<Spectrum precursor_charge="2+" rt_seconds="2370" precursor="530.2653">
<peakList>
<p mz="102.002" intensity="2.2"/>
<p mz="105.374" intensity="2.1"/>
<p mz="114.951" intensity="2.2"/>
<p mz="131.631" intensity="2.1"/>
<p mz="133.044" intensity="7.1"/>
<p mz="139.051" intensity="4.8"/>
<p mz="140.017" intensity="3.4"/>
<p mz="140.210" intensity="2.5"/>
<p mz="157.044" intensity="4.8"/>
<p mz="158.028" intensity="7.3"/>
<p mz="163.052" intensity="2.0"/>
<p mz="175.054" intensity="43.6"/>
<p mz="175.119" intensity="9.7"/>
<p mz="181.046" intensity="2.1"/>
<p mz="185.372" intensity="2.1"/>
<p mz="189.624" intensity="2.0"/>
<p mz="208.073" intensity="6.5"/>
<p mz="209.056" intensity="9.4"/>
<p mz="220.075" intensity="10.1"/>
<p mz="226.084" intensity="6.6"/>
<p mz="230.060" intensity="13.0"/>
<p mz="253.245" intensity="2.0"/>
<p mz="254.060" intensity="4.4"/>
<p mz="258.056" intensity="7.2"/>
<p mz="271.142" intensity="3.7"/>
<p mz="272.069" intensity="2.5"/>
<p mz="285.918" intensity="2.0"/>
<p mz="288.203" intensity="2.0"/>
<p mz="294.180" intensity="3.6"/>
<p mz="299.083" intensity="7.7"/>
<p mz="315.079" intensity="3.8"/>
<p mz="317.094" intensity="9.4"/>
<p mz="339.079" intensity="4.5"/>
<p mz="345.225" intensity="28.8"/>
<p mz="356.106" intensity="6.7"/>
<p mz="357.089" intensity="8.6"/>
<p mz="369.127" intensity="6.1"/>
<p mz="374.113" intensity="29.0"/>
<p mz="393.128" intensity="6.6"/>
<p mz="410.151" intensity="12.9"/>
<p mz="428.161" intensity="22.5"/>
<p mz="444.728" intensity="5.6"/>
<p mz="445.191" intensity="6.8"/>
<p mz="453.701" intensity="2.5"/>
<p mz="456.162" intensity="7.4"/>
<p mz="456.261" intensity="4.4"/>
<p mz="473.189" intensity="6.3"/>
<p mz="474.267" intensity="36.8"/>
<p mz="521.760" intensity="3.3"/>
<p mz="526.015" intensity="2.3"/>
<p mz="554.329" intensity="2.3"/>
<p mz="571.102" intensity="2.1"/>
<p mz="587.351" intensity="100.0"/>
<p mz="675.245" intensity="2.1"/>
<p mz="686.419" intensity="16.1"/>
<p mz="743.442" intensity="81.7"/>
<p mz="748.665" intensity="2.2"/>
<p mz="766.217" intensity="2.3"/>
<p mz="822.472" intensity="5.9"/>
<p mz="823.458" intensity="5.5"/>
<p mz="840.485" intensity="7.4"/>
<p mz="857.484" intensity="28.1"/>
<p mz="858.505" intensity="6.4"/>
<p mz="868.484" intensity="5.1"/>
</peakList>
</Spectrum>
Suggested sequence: [Acetyl]-C[Carbamidomethyl]NGVLEGIR (99%)
Elemental formula: C43H74N14O15S | Theoretical neutral mass: 1058.5179 Da | Mass error: -1.7 ppm | Precursor neutral mass: 1058.516 Da | Residues whose order the peaks leave open: none
Identified fragments:
587.351	y5
743.442	y7
175.054	a1
474.267	y4
374.113	b3
345.225	y3
857.484	y8
686.419	y6
175.119	y1
317.094	b2
357.089	b3-NH3
299.083	b2-H2O
133.044	imm. C(cam)
356.106	b3-H2O
456.261	y4-H2O
271.142	int. NGV
294.180	y5²⁺
288.203	y2

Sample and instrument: The origin of the sample is Homo sapiens. Protease used: trypsin. Frag. method: HCD.